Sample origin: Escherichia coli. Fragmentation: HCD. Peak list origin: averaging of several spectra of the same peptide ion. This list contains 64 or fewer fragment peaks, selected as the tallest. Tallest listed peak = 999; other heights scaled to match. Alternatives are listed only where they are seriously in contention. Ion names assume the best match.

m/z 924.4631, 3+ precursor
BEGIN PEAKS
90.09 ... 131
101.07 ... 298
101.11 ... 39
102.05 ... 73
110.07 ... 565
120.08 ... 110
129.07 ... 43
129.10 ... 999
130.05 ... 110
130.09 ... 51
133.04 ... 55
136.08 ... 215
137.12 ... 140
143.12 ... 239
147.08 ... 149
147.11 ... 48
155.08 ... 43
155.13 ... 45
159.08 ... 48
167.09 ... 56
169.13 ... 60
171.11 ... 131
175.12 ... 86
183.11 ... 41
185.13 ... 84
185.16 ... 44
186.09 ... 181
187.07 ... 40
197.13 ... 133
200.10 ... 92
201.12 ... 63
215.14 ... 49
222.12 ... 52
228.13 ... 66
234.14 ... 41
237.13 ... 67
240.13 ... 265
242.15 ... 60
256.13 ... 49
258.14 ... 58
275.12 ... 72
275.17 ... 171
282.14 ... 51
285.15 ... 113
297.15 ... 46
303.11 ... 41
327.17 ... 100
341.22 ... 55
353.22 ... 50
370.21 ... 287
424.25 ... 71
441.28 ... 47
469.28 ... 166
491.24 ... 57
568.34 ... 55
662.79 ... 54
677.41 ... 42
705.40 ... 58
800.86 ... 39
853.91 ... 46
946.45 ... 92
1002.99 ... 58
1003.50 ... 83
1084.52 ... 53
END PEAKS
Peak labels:
y_1	147.08
y_2	275.17
y_4	491.24
b_2	171.11
b_4	370.21
b_5	469.28
b_6	568.34
b_7	705.40
b_17^2+	946.45
b_18^2+	1002.99
b_19^2+	1084.52
y_1-H2O	129.07
y_1-NH3	130.05
y_2-NH3	258.14
b_3-NH3	282.14
a_2	143.12
a_5	441.28
a_7	677.41
immonium Q	101.07
immonium K	101.11
immonium E	102.05
immonium H	110.07
immonium Y	136.08
b_18^2+ isotope	1003.50
Sequences that fit: {"AVQAVVHHNETADRAYELYLSEKQ": 0.90}
PTMs: none; Theoretical neutral mass: 2770.3675 Da; Matched intensity: 45%; Cleavages seen: 11 of 23; Protein: 3-hydroxy-5-phosphonooxypentane-2,4-dione thiolase (lsrF, P76143); Residues: 268-291; Taxon: Escherichia coli; Residues whose order the peaks leave open: A1-V2, Q3-A4, H8-E17, S21-E22